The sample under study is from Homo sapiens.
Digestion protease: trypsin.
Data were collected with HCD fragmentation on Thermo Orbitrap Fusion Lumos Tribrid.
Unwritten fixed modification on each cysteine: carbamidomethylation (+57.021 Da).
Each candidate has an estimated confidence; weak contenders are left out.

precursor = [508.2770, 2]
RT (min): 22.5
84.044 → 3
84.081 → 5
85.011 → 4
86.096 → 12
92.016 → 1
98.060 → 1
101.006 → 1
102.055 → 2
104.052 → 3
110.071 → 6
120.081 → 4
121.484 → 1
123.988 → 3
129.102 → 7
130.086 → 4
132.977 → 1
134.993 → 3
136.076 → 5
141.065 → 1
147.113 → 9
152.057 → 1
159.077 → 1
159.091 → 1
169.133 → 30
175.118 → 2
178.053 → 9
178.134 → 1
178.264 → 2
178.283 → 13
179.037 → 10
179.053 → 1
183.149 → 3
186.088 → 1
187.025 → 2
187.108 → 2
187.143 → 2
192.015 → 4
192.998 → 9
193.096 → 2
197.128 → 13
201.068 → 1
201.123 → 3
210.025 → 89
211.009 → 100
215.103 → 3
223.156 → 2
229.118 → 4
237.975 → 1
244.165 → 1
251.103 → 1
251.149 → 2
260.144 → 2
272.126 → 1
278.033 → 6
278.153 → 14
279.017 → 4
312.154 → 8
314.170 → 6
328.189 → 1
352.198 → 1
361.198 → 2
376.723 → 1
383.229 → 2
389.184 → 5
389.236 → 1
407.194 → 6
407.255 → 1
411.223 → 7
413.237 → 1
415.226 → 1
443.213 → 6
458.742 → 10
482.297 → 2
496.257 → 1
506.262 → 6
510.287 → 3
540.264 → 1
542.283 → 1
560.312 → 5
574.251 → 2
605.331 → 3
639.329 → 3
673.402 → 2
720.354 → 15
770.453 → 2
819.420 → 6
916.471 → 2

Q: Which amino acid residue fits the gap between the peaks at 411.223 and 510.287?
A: The difference is 99.064, which corresponds to valine (V), residue mass 99.068.

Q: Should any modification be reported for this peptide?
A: No modifications to list.

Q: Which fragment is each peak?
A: 169.133 a2, 720.354 y6, 278.153 y2, 197.128 b2, 458.742 y8++, 147.113 y1, 312.154 int PVD, 129.102 y1-H2O, 411.223 b4, 314.170 int VDV, 443.213 int DVVE, 819.420 y7, 506.262 y4, 407.194 y3, 389.184 y3-H2O, 84.081 immonium K-NH3, 130.086 y1-NH3, 84.044 immonium E-H2O, 605.331 y5, 639.329 int PVDVVE, 104.052 immonium M, 510.287 b5, 102.055 immonium E, 383.229 a4, 482.297 a5, 916.471 y8, 413.237 int VDVV

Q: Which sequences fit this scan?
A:
  VPVDVVEMK - 99%

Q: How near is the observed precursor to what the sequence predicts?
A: A theoretical m/z of 508.2783 puts the error at -2.5 ppm.

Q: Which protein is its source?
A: Eukaryotic translation initiation factor 3 subunit B (EIF3B, P55884), residues 554 to 562.

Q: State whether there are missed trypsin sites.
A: None were missed.

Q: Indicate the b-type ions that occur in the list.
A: b2, b4 and b5.